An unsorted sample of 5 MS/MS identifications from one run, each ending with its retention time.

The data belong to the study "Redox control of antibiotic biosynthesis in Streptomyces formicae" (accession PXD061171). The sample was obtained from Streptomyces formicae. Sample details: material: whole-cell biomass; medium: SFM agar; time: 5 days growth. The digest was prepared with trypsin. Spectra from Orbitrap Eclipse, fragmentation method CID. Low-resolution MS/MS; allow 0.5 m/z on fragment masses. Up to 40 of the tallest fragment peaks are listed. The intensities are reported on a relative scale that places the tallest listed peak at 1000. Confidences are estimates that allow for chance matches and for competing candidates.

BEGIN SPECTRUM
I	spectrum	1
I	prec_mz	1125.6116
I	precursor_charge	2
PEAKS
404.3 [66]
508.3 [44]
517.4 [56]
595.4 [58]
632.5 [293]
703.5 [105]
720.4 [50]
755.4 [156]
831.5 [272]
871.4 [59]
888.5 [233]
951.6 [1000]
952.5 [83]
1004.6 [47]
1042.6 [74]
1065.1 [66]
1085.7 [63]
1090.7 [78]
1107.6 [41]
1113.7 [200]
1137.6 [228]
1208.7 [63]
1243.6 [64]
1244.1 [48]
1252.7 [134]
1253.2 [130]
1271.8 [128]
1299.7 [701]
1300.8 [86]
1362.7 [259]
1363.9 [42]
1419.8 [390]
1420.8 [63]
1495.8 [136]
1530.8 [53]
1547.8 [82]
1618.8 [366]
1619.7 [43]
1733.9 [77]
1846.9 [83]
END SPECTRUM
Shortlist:
  [+304.2071]-VLDAQGPGAWPVC[+57.0215]SGK[+304.2071] [99%]
Matched peaks:
mz,ion
951.6,y6
1299.7,b10
1419.8,y11
1618.8,y13
632.5,b3
831.5,b5
1362.7,y10
888.5,b6
1137.6,y7
1113.7,b9
755.4,y4
1495.8,b12
1271.8,a10
703.5,b4
1300.8,b10 iso1
952.5,y6 iso1
1846.9,y15
1547.8,y12
1733.9,y14
1042.6,b8
404.3,b1
1420.8,y11 iso1
1208.7,y8
1085.7,a9
871.4,b6-NH3
595.4,y3
517.4,b2
1530.8,y12-NH3
508.3,y2
1619.7,y13 iso1
1363.9,y10 iso1
tR = 78.7 min

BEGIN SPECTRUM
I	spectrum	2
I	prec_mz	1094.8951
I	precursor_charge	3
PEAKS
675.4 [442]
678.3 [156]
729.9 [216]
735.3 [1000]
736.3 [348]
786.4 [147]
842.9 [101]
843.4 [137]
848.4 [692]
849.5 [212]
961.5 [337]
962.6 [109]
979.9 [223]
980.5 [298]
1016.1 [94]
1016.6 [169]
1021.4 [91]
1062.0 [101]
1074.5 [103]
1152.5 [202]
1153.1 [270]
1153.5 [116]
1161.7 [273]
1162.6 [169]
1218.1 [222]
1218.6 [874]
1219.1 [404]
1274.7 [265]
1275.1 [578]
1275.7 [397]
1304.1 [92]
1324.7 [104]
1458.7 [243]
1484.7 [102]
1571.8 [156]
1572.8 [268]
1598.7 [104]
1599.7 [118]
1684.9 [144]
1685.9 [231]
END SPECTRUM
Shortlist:
  [+304.2071]-VDGVPLTDEEVILNC[+57.0215]YSLILGGDETTR [99%]
Matched peaks:
mz,ion
735.3,y7
1218.6,b19^2+
848.4,y8
1275.1,b20^2+
675.4,b4
736.3,y7 iso1
961.5,y9
1161.7,y11
1458.7,b11
979.9,b15^2+
729.9,b11^2+
849.5,y8 iso1
1162.6,y11 iso1
678.3,y6
1571.8,b12
786.4,b12^2+
1684.9,b13
843.4,b13^2+
1599.7,y14 iso1
1324.7,y12
1598.7,y14
1074.5,y10
1484.7,y13
1062.0,b16^2+
tR = 105.1 min

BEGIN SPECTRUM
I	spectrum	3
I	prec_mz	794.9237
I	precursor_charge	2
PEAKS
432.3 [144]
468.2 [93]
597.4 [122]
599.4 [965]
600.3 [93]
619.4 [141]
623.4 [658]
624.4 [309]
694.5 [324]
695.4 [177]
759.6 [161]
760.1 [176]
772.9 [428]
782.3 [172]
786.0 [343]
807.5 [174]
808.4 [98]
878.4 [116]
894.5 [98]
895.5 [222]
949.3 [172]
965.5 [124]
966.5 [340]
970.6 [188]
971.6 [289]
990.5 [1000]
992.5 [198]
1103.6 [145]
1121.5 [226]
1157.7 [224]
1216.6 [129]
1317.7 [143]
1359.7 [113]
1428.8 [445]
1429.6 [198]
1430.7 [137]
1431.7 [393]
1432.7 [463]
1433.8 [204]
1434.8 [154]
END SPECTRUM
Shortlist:
  [+304.2071]-YEMFDLLTPR [99%]
Matched peaks:
mz,ion
990.5,b5
599.4,y5
786.0,parent-H2O^2+
1121.5,y9
992.5,y8
1103.6,b6
1317.7,b8
1216.6,b7
597.4,b2
600.3,y5 iso1
468.2,b1
tR = 96.1 min

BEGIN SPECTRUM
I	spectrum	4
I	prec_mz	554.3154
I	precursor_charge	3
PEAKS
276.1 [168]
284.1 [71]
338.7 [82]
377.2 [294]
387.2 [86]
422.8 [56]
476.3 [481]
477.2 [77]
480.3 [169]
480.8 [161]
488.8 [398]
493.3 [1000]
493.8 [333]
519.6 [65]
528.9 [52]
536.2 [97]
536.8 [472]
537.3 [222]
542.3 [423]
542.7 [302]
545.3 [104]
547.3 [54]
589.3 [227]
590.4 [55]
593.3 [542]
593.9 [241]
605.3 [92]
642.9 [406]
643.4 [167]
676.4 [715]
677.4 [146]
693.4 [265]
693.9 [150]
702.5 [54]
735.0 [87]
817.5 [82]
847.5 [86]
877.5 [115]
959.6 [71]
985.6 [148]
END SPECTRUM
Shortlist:
  [+304.2071]-GGWAPADLLVTTR [99%]
Matched peaks:
mz,ion
493.3,y9^2+
676.4,b4
593.3,b9^2+
476.3,y4
536.8,b8^2+
642.9,b10^2+
377.2,y3
693.4,b11^2+
589.3,y5
480.3,b7^2+
276.1,y2
985.6,y9
677.4,b4 iso1
605.3,b3
735.0,b12-H2O^2+
387.2,b5^2+
817.5,y7
338.7,b4^2+
477.2,y4 iso1
959.6,b7
422.8,b6^2+
590.4,y5 iso1
702.5,y6
528.9,y10^2+
tR = 89.2 min

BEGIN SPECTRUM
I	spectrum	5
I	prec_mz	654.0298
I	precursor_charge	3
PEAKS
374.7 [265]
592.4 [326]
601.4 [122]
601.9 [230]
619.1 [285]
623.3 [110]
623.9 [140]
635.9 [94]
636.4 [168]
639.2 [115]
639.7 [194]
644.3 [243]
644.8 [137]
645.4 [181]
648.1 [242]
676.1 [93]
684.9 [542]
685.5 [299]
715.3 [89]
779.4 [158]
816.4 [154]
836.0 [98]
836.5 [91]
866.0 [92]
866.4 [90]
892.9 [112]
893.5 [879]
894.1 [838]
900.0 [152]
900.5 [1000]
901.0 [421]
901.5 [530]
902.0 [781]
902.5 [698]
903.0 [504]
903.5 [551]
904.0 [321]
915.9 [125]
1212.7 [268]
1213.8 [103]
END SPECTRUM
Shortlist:
  [+304.2071]-TADRPVSLTAPSGIDR [98%]
Matched peaks:
mz,ion
893.5,b15^2+
684.9,y13^2+
592.4,b3
1212.7,y12
374.7,b4^2+
644.3,y6
648.1,parent-H2O^3+
779.4,b13^2+
816.4,y8
623.3,b9^2+
1213.8,y12 iso1
836.0,b14^2+
676.1,y13-H2O^2+
715.3,y7
tR = 55.9 min